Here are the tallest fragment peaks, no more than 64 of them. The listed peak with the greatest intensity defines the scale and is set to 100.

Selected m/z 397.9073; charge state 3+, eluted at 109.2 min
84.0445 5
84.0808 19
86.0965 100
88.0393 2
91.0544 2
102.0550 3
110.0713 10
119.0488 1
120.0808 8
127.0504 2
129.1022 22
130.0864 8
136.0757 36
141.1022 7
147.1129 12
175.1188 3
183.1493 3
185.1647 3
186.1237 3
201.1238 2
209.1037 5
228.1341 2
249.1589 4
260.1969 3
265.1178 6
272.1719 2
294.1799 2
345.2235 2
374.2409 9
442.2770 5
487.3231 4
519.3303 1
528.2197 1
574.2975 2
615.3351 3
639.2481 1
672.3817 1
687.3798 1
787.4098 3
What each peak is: 84.0808 [imm. K-NH3]; 86.0965 [imm. L/I]; 129.1022 [y1-H2O]; 130.0864 [y1-NH3]; 136.0757 [imm. Y]; 147.1129 [y1]; 186.1237 [b1]; 201.1238 [int. SL]; 228.1341 [int. IGG]; 260.1969 [y2]; 374.2409 [y4]; 487.3231 [y5]; 574.2975 [b5-H2O]; 687.3798 [b6-H2O]
Rank 1: (+57.02)-KVYGSLIGGIK
Estimated probability: 80%
Alternative assignments: K(+57.02)VYGSLIGGIK, probability 10%
The peaks do not settle the modification site.

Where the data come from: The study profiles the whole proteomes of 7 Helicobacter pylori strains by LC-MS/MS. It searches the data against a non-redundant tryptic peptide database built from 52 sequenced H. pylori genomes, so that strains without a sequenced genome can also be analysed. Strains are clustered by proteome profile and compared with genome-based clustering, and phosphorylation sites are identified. Experimental condition: organism: Helicobacter pylori. Digestion: trypsin.